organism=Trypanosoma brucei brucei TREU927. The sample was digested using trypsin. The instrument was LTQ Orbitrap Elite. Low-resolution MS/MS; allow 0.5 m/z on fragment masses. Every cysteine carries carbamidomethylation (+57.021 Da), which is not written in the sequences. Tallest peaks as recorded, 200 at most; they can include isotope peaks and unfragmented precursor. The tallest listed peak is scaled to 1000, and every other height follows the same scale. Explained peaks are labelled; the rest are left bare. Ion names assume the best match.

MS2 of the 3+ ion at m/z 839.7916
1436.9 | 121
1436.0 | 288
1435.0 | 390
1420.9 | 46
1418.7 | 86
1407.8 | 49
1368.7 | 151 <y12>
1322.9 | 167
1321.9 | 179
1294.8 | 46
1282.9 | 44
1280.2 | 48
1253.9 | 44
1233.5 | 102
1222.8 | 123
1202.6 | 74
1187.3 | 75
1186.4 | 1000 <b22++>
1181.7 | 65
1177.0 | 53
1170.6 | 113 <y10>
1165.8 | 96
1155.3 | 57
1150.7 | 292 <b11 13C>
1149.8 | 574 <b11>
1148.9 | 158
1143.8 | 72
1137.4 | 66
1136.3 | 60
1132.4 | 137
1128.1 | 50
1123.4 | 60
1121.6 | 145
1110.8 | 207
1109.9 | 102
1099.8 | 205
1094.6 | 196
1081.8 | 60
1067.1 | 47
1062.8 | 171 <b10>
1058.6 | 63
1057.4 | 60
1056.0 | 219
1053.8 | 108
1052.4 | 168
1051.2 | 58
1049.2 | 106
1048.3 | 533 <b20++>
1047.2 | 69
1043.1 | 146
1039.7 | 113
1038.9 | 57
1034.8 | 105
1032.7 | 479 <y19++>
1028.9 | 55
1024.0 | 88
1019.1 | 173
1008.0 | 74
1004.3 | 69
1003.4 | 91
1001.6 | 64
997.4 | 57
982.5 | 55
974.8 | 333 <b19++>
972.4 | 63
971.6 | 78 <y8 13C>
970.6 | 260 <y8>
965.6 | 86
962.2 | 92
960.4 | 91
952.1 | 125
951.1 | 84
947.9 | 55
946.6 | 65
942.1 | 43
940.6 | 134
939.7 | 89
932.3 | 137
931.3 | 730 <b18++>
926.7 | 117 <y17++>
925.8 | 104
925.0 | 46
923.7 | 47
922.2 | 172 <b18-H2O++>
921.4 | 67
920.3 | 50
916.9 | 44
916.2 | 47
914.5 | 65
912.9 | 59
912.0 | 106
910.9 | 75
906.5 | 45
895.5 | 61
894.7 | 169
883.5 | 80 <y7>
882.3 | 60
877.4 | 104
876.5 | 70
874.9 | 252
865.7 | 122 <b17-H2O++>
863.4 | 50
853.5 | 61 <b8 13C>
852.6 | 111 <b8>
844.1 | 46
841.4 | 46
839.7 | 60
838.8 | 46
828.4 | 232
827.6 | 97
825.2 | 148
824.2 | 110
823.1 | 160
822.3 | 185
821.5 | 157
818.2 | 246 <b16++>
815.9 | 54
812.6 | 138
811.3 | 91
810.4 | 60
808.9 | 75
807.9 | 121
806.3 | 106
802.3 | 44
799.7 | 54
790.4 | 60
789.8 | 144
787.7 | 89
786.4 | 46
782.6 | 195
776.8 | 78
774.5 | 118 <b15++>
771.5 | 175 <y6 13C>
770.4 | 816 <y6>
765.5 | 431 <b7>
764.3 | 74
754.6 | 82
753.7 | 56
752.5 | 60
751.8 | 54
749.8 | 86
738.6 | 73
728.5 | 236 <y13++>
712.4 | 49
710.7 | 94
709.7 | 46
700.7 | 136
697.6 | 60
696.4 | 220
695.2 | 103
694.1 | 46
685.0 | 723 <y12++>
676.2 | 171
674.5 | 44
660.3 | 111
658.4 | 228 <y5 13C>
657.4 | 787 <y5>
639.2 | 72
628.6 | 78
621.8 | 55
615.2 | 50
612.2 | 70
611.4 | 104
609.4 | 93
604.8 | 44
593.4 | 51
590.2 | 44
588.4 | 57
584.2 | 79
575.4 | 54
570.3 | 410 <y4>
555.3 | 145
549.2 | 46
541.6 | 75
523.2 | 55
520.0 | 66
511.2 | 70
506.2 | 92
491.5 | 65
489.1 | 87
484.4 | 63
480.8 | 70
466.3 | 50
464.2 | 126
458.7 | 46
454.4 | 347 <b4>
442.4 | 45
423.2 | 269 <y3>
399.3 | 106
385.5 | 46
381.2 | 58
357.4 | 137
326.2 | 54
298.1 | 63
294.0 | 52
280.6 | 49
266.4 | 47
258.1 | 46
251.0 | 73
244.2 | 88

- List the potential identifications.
    KLLVPDVSPLSPTAESLLSM(+15.99)FEK (0.99)

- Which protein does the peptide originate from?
  Uncharacterized protein (Tb11.47.0024, Q387C7), residues 147 to 169.

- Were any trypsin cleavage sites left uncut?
  1, namely after K1.